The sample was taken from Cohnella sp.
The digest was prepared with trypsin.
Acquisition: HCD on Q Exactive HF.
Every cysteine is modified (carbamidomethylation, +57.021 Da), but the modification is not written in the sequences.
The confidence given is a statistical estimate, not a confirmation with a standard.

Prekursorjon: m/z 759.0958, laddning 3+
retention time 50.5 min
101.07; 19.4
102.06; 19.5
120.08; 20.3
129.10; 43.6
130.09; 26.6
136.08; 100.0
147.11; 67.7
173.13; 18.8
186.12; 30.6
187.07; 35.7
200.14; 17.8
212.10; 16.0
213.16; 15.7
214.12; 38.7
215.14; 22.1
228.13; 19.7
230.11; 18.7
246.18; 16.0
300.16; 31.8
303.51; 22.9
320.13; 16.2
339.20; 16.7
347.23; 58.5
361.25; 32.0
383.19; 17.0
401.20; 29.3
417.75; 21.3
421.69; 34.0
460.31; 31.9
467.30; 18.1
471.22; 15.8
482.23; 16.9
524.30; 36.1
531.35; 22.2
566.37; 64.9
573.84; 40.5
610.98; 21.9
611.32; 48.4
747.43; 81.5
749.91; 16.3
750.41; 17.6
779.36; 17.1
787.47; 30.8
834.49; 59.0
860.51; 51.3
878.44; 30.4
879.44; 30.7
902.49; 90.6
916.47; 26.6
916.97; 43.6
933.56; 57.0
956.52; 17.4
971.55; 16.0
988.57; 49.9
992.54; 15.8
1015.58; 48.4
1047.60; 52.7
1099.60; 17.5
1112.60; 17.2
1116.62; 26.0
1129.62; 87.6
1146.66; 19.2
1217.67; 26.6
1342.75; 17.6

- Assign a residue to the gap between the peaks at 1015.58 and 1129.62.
  The spacing comes out at 114.04. That corresponds to asparagine (N), residue mass 114.04.

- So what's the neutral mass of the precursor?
  2274.266 Da, where the mass equals 3 times (m/z − 1.00728).

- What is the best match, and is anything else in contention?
  KPIQVPNGVNVNLDNNVITVK, probability 90%

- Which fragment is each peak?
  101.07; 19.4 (immonium Q)
102.06; 19.5 (n/a)
120.08; 20.3 (n/a)
129.10; 43.6 (y(1)-H2O)
130.09; 26.6 (y(1)-NH3)
136.08; 100.0 (n/a)
147.11; 67.7 (y(1))
173.13; 18.8 (n/a)
186.12; 30.6 (internal VN-CO)
187.07; 35.7 (n/a)
200.14; 17.8 (internal QV-CO)
212.10; 16.0 (internal PN)
213.16; 15.7 (internal VI)
214.12; 38.7 (internal VN)
215.14; 22.1 (internal IT)
228.13; 19.7 (internal QV)
230.11; 18.7 (n/a)
246.18; 16.0 (y(2))
300.16; 31.8 (n/a)
303.51; 22.9 (n/a)
320.13; 16.2 (n/a)
339.20; 16.7 (internal PIQ)
347.23; 58.5 (y(3))
361.25; 32.0 (n/a)
383.19; 17.0 (n/a)
401.20; 29.3 (n/a)
417.75; 21.3 (b(8)++)
421.69; 34.0 (n/a)
460.31; 31.9 (y(4))
467.30; 18.1 (b(4))
471.22; 15.8 (n/a)
482.23; 16.9 (internal PNGVN)
524.30; 36.1 (b(10)++)
531.35; 22.2 (n/a)
566.37; 64.9 (b(5))
573.84; 40.5 (b(11)++)
610.98; 21.9 (n/a)
611.32; 48.4 (n/a)
747.43; 81.5 (n/a)
749.91; 16.3 (y(14)++)
750.41; 17.6 (y(14)++ isotope)
779.36; 17.1 (n/a)
787.47; 30.8 (y(7))
834.49; 59.0 (b(8))
860.51; 51.3 (n/a)
878.44; 30.4 (n/a)
879.44; 30.7 (n/a)
902.49; 90.6 (y(8))
916.47; 26.6 (n/a)
916.97; 43.6 (n/a)
933.56; 57.0 (b(9))
956.52; 17.4 (b(18)-NH3++)
971.55; 16.0 (n/a)
988.57; 49.9 (n/a)
992.54; 15.8 (n/a)
1015.58; 48.4 (y(9))
1047.60; 52.7 (b(10))
1099.60; 17.5 (n/a)
1112.60; 17.2 (y(10)-NH3)
1116.62; 26.0 (n/a)
1129.62; 87.6 (y(10))
1146.66; 19.2 (b(11))
1217.67; 26.6 (n/a)
1342.75; 17.6 (n/a)